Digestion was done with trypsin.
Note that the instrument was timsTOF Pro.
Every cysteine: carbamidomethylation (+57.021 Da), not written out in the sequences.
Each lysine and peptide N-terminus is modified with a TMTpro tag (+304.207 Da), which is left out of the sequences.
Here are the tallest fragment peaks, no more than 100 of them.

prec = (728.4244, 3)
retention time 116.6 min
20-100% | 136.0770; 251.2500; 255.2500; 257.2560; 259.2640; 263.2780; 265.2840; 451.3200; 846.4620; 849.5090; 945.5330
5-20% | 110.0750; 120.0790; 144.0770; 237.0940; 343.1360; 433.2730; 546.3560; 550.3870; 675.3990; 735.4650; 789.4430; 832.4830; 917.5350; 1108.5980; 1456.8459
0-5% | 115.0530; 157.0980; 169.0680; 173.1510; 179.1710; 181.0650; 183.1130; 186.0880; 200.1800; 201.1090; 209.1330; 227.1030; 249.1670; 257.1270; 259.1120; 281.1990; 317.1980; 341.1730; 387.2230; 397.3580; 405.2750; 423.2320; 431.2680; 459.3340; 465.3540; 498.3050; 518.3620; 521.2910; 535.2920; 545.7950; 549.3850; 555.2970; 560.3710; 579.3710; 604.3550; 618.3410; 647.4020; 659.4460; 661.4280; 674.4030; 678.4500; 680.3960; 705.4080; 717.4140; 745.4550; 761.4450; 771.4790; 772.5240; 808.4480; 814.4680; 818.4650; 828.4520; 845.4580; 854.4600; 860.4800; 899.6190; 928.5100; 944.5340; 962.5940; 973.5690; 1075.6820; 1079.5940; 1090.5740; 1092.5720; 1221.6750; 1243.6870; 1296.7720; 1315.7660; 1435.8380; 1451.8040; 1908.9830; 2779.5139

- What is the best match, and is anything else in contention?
    QIENGVYLINGQVK [0.99]

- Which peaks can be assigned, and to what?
  Imm-Y = 136.0770, a1+ = 405.2750, b1+ = 433.2730, y1+ = 451.3200, a2+ = 518.3620, b2+ = 546.3560, y2+ = 550.3870, a3+ = 647.4020, b3+ = 675.3990, y3+ = 678.4500, y4+ = 735.4650, a4+ = 761.4450, b4+ = 789.4430, a5+ = 818.4650, b5-H2O+ = 828.4520, y5-NH3+ = 832.4830, b5+ = 846.4620, y5+ = 849.5090, a6+ = 917.5350, b6-NH3+ = 928.5100, b6+ = 945.5330, y6+ = 962.5940, y7+ = 1075.6820, b7-H2O+ = 1090.5740, b7+ = 1108.5980, b8+ = 1221.6750

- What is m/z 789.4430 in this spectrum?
  Peak m/z 789.4430 -> b4+: the first 4 residues (QIEN), charge 1+.

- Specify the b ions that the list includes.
  b1, b2, b3, b4, b5, b6, b7 and b8.

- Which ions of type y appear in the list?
  y1, y2, y3, y4, y5, y6 and y7.

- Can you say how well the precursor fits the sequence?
  Against the calculated m/z of 728.4275, the error is -4.3 ppm.